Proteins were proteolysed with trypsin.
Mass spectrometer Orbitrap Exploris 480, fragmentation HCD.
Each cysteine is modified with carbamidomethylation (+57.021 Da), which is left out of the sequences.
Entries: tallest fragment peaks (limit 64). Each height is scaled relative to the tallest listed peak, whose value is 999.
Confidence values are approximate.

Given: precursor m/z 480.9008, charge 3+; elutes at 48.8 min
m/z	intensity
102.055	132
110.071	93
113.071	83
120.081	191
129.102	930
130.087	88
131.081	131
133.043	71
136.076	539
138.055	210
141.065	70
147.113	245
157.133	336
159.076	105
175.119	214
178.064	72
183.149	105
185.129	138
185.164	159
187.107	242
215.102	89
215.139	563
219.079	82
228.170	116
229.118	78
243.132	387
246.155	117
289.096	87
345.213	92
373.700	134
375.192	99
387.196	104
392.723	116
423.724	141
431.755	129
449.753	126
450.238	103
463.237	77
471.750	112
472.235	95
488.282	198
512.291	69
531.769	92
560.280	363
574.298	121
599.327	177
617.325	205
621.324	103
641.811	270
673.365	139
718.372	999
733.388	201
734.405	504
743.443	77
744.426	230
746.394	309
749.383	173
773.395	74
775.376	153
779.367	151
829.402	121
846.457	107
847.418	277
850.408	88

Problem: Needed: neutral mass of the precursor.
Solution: 1439.681 Da, calculated as (m/z − 1.00728) × 3.

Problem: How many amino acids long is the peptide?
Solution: 13 amino acid residues.

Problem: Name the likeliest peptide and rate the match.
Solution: {"GTYGYDAVEPGRR": 0.99}

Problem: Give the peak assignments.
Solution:
- Y immonium, 136.076
- y(10)^2, 560.280
- y(11)^2, 641.811
- y(1), 175.119
- E immonium, 102.055
- a(2), 131.081
- y(7)^2, 392.723
- b(2), 159.076
- y(8)^2, 450.238
- y(9)^2, 531.769
- b(2)-H2O, 141.065

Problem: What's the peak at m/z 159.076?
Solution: That peak, m/z 159.076, is b(2): the first 2 residues (GT), charge 1+.

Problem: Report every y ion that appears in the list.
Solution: y1, y7, y8, y9, y10 and y11.